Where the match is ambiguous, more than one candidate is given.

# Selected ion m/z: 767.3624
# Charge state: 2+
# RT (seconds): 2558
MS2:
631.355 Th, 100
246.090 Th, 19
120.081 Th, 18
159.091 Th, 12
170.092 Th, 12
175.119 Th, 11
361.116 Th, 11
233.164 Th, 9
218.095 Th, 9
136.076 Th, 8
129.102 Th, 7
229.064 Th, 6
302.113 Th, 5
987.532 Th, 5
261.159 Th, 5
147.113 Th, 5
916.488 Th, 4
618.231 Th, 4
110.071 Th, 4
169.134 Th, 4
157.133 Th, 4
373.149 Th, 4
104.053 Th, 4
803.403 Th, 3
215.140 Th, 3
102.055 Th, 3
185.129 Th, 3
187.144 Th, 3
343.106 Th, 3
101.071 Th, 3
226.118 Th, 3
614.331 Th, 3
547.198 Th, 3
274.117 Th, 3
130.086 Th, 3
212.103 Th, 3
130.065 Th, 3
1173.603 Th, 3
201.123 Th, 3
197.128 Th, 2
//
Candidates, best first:
1. NMDWALGDPPYVR [99%]
PTMs: none
Elemental formula: C69H100N18O20S
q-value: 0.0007
Neutral mass: 1532.710 Da
Residues whose order the peaks leave open: N1-M2, G7-D8, P9-V12
Marked peaks: 175.119: y1 +R; 631.355: y5; 803.403: y7 +GD; 916.488: y8 +L; 987.532: y9 +A; 1173.603: y10 +W; 246.090: b2 +NM; 361.116: b3 +D; 547.198: b4 +W; 618.231: b5 +A; 614.331: y5-NH3; 229.064: b2-NH3; 343.106: b3-H2O; 218.095: a2; 157.133: int AL-CO; 185.129: int AL; 274.117: int DW-CO; 302.113: int DW; 373.149: int DWA; 104.053: Imm-M; 136.076: Imm-Y; 159.091: Imm-W

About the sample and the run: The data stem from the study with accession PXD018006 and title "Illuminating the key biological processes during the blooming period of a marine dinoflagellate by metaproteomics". Species: Prorocentrum donghaiense. Recorded for this sample: material: cells (field phytoplankton); setting: coastal sea, dinoflagellate bloom area; extract: tryptic peptides, high-pH reversed-phase fraction. Protease: trypsin. The peptide ions were fragmented by HCD; the mass spectrometer was Q Exactive HF.